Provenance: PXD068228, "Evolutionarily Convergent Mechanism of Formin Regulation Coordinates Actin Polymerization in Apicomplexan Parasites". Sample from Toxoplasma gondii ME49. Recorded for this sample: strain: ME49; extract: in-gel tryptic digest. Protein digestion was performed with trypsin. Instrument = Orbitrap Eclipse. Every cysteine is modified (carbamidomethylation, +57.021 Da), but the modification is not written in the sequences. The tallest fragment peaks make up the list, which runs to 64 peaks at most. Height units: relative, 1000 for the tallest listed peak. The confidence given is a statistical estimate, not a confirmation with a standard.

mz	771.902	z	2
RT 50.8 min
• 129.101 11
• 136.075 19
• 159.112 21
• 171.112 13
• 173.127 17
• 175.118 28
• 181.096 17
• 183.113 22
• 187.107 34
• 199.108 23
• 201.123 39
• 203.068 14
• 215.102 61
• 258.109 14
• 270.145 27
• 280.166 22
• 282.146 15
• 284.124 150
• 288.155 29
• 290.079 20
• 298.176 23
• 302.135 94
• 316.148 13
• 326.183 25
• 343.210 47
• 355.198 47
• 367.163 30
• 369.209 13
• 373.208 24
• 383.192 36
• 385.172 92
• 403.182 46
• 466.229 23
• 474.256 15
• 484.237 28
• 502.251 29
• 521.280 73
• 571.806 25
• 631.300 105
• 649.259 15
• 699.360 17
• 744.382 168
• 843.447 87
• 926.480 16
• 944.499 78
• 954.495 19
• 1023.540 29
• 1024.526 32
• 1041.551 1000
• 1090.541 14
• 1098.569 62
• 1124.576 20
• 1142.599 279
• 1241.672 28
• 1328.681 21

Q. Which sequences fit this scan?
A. VDSVTPTVICQPAR
Reliability: very high

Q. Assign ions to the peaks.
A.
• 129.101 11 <?>
• 136.075 19 <?>
• 159.112 21 <?>
• 171.112 13 <int. TP-CO>
• 173.127 17 <int. VT-CO>
• 175.118 28 <y1+>
• 181.096 17 <int. TP-H2O>
• 183.113 22 <int. VT-H2O>
• 187.107 34 <a2+>
• 199.108 23 <int. TP>
• 201.123 39 <int. VT>
• 203.068 14 <int. DS>
• 215.102 61 <b2+>
• 258.109 14 <?>
• 270.145 27 <int. SVT-H2O>
• 280.166 22 <int. VTP-H2O>
• 282.146 15 <?>
• 284.124 150 <b3-H2O+>
• 288.155 29 <int. SVT>
• 290.079 20 <?>
• 298.176 23 <int. VTP>
• 302.135 94 <b3+>
• 316.148 13 <?>
• 326.183 25 <y3-NH3+>
• 343.210 47 <y3+>
• 355.198 47 <?>
• 367.163 30 <?>
• 369.209 13 <?>
• 373.208 24 <?>
• 383.192 36 <b4-H2O+>
• 385.172 92 <?>
• 403.182 46 <int. DSVT>
• 466.229 23 <?>
• 474.256 15 <a5+>
• 484.237 28 <b5-H2O+>
• 502.251 29 <b5+>
• 521.280 73 <y9++>
• 571.806 25 <y10++>
• 631.300 105 <y5+>
• 649.259 15 <?>
• 699.360 17 <?>
• 744.382 168 <y6+>
• 843.447 87 <y7+>
• 926.480 16 <y8-H2O+>
• 944.499 78 <y8+>
• 954.495 19 <?>
• 1023.540 29 <y9-H2O+>
• 1024.526 32 <y9-NH3+>
• 1041.551 1000 <y9+>
• 1090.541 14 <?>
• 1098.569 62 <?>
• 1124.576 20 <y10-H2O+>
• 1142.599 279 <y10+>
• 1241.672 28 <y11+>
• 1328.681 21 <y12+>

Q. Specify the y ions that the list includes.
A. y1, y3, y5, y6, y7, y8, y9, y10, y11 and y12.

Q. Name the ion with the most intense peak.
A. m/z 1041.551 = y9+; the last 9 residues (PTVICQPAR), charge 1+.

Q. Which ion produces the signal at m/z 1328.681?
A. mz=1328.681; ion=y12+; description=the last 12 residues (SVTPTVICQPAR), charge 1+